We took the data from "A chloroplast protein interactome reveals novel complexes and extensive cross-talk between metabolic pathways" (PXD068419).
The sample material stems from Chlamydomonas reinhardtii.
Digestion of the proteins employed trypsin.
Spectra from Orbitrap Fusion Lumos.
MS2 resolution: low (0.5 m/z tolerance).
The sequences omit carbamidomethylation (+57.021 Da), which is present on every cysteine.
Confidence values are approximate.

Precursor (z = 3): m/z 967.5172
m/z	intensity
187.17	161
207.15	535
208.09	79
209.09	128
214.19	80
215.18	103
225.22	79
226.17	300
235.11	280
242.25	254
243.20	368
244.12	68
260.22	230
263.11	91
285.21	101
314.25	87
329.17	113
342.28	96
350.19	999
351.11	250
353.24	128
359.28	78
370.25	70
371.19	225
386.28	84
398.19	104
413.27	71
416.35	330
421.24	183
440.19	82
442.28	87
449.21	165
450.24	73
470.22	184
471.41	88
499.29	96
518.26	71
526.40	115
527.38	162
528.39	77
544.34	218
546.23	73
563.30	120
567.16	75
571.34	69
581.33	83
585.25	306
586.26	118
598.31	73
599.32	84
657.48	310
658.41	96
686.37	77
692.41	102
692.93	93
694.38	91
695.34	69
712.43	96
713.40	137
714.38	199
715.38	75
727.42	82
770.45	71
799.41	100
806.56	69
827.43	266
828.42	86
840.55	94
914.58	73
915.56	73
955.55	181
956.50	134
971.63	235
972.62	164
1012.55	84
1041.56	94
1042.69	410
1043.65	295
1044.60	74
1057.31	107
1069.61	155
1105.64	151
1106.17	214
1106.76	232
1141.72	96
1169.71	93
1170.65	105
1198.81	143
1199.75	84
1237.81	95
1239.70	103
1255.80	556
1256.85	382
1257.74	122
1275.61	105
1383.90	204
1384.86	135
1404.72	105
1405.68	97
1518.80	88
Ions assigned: 260.22 (y2), 359.28 (y3), 416.35 (y4), 544.34 (y5), 657.48 (y6), 914.58 (y9), 971.63 (y10), 1042.69 (y11), 1141.72 (y12), 571.34 (y12^2), 1198.81 (y13), 1255.80 (y14), 1383.90 (y15), 692.41 (y15^2), 686.37 (y21^3), 1057.31 (y22^2), 1105.64 (y23^2), 1169.71 (y24^2), 235.11 (b2), 350.19 (b3), 449.21 (b4), 225.22 (b4^2), 563.30 (b5), 1275.61 (b12), 1404.72 (b13), 242.25 (y2-H2O), 243.20 (y2-NH3), 342.28 (y3-NH3), 526.40 (y5-H2O), 527.38 (y5-NH3), 840.55 (y8-NH3), 1237.81 (y14-H2O), 546.23 (b5-NH3), 827.43 (b8-H2O), 915.56 (b9-NH3), 207.15 (a2), 421.24 (a4), 351.11 (b3 isotope), 658.41 (y6 isotope), 972.62 (y10 isotope), 1043.65 (y11 isotope), 1199.75 (y13 isotope), 1256.85 (y14 isotope), 1384.86 (y15 isotope), 1405.68 (b13 isotope)
Possible identities:
- SFDVNKPGSEVDELKGGVAGGSILQGVLK | 0.99
Mods: none
Theoretical neutral mass: 2899.5291 Da
Precursor mass error: +0.2 ppm
Bonds covered: 21 of 28
Precursor neutral mass: 2899.530 Da